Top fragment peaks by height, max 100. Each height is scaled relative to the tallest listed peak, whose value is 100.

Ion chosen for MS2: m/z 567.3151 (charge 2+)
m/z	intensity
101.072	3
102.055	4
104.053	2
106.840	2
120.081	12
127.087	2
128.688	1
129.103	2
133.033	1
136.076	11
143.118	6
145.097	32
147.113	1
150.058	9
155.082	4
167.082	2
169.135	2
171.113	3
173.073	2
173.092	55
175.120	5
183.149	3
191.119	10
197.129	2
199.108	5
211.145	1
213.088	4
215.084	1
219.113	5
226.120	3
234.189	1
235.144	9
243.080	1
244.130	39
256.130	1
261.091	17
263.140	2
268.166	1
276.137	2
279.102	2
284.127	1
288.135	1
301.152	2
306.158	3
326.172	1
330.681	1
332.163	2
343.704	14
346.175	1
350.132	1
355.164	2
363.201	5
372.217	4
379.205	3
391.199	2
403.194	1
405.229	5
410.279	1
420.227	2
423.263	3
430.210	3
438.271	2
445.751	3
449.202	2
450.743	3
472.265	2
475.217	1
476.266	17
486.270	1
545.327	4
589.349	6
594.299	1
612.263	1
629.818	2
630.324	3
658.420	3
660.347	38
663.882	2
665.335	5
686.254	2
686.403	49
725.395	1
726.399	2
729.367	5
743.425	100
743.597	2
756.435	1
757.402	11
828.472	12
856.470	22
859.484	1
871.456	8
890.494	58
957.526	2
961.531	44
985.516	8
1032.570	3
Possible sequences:
- TAAFGPIAVMR	confident, 99%
Chemical formula: C51H84N14O13S; Theoretical neutral mass: 1132.6063 Da; Matched intensity: 68%; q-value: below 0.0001; Organism: Methanococcus maripaludis; Order not fixed by the main ion series: none
Fragment assignments: 104.053 [Imm-M], 120.081 [Imm-F], 143.118 [int. AV-CO], 145.097 [a2], 155.082 [b2-H2O], 171.113 [int. AV], 173.092 [b2], 175.120 [y1], 183.149 [int. PI-CO], 191.119 [int. AF-CO], 211.145 [int. PI], 219.113 [int. AF], 226.120 [b3-H2O], 244.130 [b3], 268.166 [int. GPI], 276.137 [int. AFG], 306.158 [y2], 343.704 [y6²⁺], 363.201 [a4], 372.217 [y7²⁺], 391.199 [b4], 405.229 [y3], 430.210 [b5-H2O], 445.751 [y8²⁺], 476.266 [y4], 589.349 [y5], 686.403 [y6], 726.399 [y7-NH3], 743.425 [y7], 828.472 [b9], 890.494 [y8], 961.531 [y9], 1032.570 [y10]

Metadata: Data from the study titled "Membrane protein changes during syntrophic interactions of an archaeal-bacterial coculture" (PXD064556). Species listed for the study: Nitratidesulfovibrio vulgaris str. Hildenborough and Methanococcus maripaludis S2. The sample: treatment: monoculture; material: whole cells; medium: CCMA medium, anaerobic, 37 °C; time: stationary phase. The digest was prepared with trypsin. MS2 spectra: HCD, acquired on Orbitrap Exploris 480.